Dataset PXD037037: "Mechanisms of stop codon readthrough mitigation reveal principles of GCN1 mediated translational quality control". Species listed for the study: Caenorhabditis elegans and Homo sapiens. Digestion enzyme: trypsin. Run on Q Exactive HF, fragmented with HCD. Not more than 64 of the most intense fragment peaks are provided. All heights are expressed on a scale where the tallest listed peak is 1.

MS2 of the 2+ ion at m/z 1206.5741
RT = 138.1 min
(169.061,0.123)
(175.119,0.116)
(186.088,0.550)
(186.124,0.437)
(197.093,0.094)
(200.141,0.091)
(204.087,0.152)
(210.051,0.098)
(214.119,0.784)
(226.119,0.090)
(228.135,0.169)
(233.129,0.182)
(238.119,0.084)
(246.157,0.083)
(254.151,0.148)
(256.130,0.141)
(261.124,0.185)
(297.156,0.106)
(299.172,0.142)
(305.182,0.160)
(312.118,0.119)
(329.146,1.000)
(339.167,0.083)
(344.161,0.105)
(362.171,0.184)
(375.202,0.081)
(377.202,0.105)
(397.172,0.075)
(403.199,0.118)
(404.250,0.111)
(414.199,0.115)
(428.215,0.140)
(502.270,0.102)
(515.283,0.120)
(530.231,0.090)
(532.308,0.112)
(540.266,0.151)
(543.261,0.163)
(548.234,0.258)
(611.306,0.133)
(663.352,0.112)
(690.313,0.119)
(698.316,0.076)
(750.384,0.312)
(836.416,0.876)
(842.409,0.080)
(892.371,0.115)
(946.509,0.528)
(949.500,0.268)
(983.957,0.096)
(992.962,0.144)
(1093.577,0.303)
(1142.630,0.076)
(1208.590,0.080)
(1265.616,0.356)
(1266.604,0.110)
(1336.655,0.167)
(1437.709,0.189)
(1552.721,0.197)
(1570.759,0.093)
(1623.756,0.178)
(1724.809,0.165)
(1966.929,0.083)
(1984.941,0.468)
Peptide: NVDVPYTADTAGDFPVSMQVSAK
Match probability: 0.99
Runners-up: none
Theoretical neutral mass: 2411.1315 Da | Error: +0.9 ppm | Intensity explained: 63% | Cleavages seen: 17 of 22 | Precursor neutral mass: 2411.134 Da | Residues the ladder does not order: N1-V2, P5-Y6, P15-V16, S21-K23
Peak annotations: y3 (305.18), y4 (404.25), y5 (532.31), y6 (663.35), y7 (750.38), y9 (946.51), y10 (1093.58), y11 (1208.59), y12 (1265.62), y13 (1336.66), y14 (1437.71), y15 (1552.72), y16 (1623.76), y17 (1724.81), y19 (1984.94), y19²⁺ (992.96), b2 (214.12), b3 (329.15), b4 (428.22), y2-H2O (200.14), y5-NH3 (515.28), y19-H2O (1966.93), y19-H2O²⁺ (983.96), b2-NH3 (197.09), b3-NH3 (312.12), b8-H2O (842.41), a2 (186.12), int. QV (228.14), int. PY-CO (233.13), int. PY (261.12), int. PYT-H2O (344.16), int. PYT (362.17), int. PVSMQ (543.26), int. PYTAD (548.23)